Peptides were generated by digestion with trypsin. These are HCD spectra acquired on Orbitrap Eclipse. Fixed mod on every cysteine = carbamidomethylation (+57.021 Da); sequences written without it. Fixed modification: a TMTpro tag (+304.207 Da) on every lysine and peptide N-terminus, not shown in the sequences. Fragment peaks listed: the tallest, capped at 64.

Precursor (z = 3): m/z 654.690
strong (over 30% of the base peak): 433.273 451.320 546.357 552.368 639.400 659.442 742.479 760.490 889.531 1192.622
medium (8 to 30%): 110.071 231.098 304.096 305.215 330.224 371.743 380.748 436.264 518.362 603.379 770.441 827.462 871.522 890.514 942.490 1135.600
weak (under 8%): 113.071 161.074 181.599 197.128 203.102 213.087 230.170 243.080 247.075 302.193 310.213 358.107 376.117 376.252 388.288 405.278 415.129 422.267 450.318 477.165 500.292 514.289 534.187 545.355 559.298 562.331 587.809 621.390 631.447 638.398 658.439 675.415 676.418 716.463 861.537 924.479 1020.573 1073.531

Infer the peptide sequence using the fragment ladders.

The uncharged mass of the precursor at m/z 654.690 (3+) is 1961.048 Da.

The y-ion series, read from the C-terminus, with a start of 19.018 (water plus a proton):
y1 451.320: +432.302 = K(+304.21)
y2 552.368: +101.048 = T
y3 639.400: +87.032 = S
y4 770.441: +131.041 = M
y5 827.462: +57.021 = G
y6 942.490: +115.028 = D
y7 1073.531: +131.041 = M
MH+ minus the last y ion: 888.52 = a gap, left open

b series, N-terminal end first, starting from the mass of a proton (1.007):
b1 433.273: +432.266 = Q with the terminal +304.21
b2 546.357: +113.084 = L/I
b3 659.442: +113.085 = L/I
b4 760.490: +101.048 = T
b5 889.531: +129.041 = E
b6 1020.573: +131.042 = M
b7 1135.600: +115.027 = D
b8 1192.622: +57.022 = G

The matching peptide is QILTEMDGMSTK; 1961.046 Da is its calculated mass. Caveat: nothing in these steps tells L from I.

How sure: secure
Interpreted peaks: 546.357 = b2, 639.400 = y3, 659.442 = b3, 889.531 = b5, 433.273 = b1, 451.320 = y1, 552.368 = y2, 760.490 = b4, 1192.622 = b8, 742.479 = b4-H2O, 1135.600 = b7, 827.462 = y5, 304.096 = int. MDG, 871.522 = b5-H2O, 231.098 = int. TE, 942.490 = y6, 518.362 = a2, 770.441 = y4, 305.215 = tag ion, 861.537 = a5, 1020.573 = b6, 621.390 = y3-H2O, 247.075 = int. MD, 631.447 = a3, 477.165 = int. TEMD, 405.278 = a1, 203.102 = int. TE-CO, 358.107 = int. EMD-H2O, 1073.531 = y7, 213.087 = int. TE-H2O, 924.479 = y6-H2O, 376.117 = int. EMD